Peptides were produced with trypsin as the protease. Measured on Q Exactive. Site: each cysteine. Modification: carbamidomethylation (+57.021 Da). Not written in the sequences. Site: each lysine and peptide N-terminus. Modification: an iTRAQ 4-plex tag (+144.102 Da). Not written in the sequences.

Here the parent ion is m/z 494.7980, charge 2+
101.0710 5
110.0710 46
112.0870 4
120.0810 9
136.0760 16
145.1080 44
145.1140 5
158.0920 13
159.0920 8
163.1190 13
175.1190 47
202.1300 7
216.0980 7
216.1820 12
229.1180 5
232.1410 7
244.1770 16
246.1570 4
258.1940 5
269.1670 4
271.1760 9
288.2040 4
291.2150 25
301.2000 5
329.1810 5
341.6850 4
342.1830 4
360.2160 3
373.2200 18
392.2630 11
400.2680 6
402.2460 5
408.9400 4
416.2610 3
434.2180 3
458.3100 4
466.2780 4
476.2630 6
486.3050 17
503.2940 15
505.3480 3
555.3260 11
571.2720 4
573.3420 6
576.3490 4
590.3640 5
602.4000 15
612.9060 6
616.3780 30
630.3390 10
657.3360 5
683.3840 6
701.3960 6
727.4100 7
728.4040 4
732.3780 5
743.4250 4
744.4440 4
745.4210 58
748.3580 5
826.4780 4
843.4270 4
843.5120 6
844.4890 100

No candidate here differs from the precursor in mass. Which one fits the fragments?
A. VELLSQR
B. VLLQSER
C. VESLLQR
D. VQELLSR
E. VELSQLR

Which one? E, VELSQLR. Match counts for b and y ions: 7 for A, 4 for B, 7 for C, 4 for D and 11 for E.

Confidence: very high, 99%
Fragment ions: 175.12 is y1 +R | 288.20 is y2 +L | 416.26 is y3 +Q | 503.29 is y4 +S | 616.38 is y5 +L | 745.42 is y6 +E | 244.18 is b1 +V | 373.22 is b2 +E | 486.31 is b3 +L | 573.34 is b4 +S | 701.40 is b5 +Q | 158.09 is y1-NH3 | 271.18 is y2-NH3 | 727.41 is y6-H2O | 555.33 is b4-H2O | 683.38 is b5-H2O | 216.18 is a1 | 458.31 is a3 | 329.18 is int(LSQ) | 101.07 is immonium Q | 112.09 is immonium R-NH3 | 145.11 is whole tag